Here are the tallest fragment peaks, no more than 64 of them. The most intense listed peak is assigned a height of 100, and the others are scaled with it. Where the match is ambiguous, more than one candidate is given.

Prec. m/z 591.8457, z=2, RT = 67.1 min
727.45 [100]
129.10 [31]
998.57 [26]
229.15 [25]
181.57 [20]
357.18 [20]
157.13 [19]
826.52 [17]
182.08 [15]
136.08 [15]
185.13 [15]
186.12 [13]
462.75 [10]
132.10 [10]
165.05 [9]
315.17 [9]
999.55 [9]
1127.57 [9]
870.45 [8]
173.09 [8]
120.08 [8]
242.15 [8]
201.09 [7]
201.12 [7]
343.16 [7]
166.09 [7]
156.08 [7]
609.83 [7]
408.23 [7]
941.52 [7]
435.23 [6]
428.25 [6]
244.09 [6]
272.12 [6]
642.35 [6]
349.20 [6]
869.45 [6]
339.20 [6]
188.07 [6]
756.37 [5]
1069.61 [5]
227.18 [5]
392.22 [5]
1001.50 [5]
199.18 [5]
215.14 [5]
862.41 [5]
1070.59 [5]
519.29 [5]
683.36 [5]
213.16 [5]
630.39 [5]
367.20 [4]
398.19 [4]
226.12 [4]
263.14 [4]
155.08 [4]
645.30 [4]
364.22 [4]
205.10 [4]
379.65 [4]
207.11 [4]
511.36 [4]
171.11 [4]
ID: LAGDVPAARSIL
Confidence in the match: almost certain
Could also be: none in contention
Error: +0.0 ppm
Bond coverage: 7 of 11
Species: Homo sapiens
Neutral mass: 1181.677 Da
What each peak is: 132.10 (y1), 157.13 (a2), 185.13 (b2), 227.18 (y2-H2O), 242.15 (b3), 244.09 (internal AGD), 272.12 (internal GDV), 339.20 (internal VPAA), 343.16 (internal AGDV), 357.18 (b4), 630.39 (y6), 727.45 (y7), 826.52 (y8), 998.57 (y10), 1069.61 (y11)

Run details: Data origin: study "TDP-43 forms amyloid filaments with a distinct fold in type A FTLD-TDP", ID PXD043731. The sample was sourced from Homo sapiens. Proteins were subjected to digestion with chymotrypsin. Acquisition details: instrument Orbitrap Eclipse, fragmentation HCD.